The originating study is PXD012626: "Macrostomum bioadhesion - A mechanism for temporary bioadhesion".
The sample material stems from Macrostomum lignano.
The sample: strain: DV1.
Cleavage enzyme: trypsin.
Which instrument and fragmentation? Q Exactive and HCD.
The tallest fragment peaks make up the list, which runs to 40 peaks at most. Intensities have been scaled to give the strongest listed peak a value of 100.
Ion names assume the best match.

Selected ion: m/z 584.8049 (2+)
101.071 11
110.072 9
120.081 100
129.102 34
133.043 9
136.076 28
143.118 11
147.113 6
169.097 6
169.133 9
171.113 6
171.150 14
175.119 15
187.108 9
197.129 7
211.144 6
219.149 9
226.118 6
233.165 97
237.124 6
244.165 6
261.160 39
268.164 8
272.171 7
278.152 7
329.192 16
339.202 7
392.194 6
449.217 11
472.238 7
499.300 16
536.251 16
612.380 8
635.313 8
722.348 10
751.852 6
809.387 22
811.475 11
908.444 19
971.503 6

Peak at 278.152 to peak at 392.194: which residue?
The gap amounts to 114.042; the matching residue is asparagine (N) at residue mass 114.043.

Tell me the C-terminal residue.
It is lysine (K).

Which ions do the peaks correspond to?
147.113 = y1 | 278.152 = y2 | 392.194 = y3 | 449.217 = y4 | 536.251 = y5 | 635.313 = y6 | 722.348 = y7 | 809.387 = y8 | 908.444 = y9 | 261.160 = b2 | 129.102 = y1-H2O | 233.165 = a2 | 169.097 = int(VS-H2O) | 187.108 = int(VS) | 120.081 = immonium F

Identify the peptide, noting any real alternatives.
LFVSSVSGNMK
Probability correct: 99%
Could also be: none

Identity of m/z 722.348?
m/z 722.348, ion y7, the last 7 residues (SVSGNMK), charge 1+.

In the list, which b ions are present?
b2.

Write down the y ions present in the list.
y1, y2, y3, y4, y5, y6, y7, y8 and y9.